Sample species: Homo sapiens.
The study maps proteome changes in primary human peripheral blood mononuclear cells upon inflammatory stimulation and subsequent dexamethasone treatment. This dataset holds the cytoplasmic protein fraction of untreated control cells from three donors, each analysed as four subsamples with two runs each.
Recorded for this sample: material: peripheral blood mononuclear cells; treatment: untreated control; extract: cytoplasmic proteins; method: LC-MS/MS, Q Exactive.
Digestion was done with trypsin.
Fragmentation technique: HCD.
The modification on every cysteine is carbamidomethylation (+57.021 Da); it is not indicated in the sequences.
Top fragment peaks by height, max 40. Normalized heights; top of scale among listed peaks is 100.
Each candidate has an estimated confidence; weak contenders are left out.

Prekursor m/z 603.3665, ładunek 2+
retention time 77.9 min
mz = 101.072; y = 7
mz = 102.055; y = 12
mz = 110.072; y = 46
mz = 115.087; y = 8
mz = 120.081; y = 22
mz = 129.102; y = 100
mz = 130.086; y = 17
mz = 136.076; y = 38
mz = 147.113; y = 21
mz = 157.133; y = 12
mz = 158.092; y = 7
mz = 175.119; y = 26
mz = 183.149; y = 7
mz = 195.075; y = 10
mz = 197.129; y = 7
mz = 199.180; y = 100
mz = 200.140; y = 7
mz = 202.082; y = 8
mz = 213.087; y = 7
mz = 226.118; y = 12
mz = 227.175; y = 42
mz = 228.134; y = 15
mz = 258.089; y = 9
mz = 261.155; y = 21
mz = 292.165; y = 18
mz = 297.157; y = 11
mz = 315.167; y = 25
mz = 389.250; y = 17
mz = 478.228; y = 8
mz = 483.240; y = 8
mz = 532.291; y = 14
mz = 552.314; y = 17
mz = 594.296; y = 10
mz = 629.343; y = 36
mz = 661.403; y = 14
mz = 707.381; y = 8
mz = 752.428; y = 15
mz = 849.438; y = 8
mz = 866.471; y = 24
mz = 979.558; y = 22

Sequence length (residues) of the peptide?
Residue count: 10.

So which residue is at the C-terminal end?
Lysine, symbol K.

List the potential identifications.
LIINSLYKNK
ID confidence: 0.99
Runners-up: none

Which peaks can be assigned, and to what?
129.102,y(1)-H2O
130.086,y(1)-NH3
136.076,Imm-Y
147.113,y(1)
199.180,a(2)
200.140,IN-CO internal
202.082,NS internal
227.175,b(2)
228.134,IN internal
261.155,y(2)
292.165,YK internal
297.157,INS-H2O internal
315.167,INS internal
389.250,y(3)
478.228,NSLY internal
552.314,y(4)
752.428,y(6)
849.438,y(7)-NH3
866.471,y(7)
979.558,y(8)